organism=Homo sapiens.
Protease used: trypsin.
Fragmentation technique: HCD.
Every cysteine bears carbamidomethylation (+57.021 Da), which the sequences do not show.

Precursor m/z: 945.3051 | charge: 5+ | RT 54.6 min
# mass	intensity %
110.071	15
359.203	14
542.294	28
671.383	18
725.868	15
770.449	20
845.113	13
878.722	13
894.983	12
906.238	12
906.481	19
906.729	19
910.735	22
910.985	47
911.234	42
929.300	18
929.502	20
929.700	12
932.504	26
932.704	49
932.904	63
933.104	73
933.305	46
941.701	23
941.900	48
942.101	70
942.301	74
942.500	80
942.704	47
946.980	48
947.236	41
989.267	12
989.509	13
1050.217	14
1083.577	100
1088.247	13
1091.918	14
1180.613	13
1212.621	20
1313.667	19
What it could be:
1. ALQQLKQKMVNYIQM[Oxidation]KLDLERETIELVHTEPTDVAQLPSR | 30%
2. ALQQLKQKM[Oxidation]VNYIQMKLDLERETIELVHTEPTDVAQLPSR | 30%
3. none of these | 40%
Peaks accounted for, taking the likeliest candidate:
ion	m/z
y3 +PSR	359.203
y6 +AQL	671.383
y7 +V	770.449
y10 +PTD	1083.577
y10(2+)	542.294
y11 +E	1212.621
y12 +T	1313.667
y13(2+) +H	725.868
y22(3+)	845.113
b22(3+)	906.481
precursor-CH4SO(5+)	932.504
precursor-H2O(5+)	941.701
precursor-NH3(5+)	941.900
imm. H	110.071
precursor-CH4SO(5+) iso1	932.704
precursor-CH4SO(5+) iso2	932.904
precursor-CH4SO(5+) iso3	933.104
precursor-NH3(5+) iso1	942.101
precursor-NH3(5+) iso2	942.301
precursor-NH3(5+) iso3	942.500